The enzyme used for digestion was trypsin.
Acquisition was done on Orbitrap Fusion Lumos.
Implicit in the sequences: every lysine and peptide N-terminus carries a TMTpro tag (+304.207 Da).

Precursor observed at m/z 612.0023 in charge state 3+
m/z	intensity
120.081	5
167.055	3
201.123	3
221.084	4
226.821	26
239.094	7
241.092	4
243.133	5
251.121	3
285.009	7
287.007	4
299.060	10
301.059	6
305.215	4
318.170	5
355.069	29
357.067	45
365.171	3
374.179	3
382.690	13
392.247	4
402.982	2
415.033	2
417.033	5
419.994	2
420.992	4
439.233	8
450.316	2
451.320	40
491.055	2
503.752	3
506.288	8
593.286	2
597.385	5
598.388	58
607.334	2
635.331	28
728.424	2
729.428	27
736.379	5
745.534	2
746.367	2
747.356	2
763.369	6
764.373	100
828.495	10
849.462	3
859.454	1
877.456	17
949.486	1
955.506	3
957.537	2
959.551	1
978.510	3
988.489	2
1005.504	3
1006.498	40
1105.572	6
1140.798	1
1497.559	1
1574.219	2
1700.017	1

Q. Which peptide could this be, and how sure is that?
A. SNEEIEVMFK
Match probability: 99%
Not ruled out: none in contention

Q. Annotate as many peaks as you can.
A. 120.081 [immonium F], 243.133 [int(EI)], 305.215 [tag ion], 392.247 [b1], 451.320 [y1], 506.288 [b2], 598.388 [y2], 607.334 [a3], 635.331 [b3], 729.428 [y3], 736.379 [a4], 746.367 [b4-18], 764.373 [b4], 828.495 [y4], 849.462 [a5], 859.454 [b5-18], 877.456 [b5], 957.537 [y5], 978.510 [a6], 988.489 [b6-18], 1006.498 [b6], 1105.572 [b7]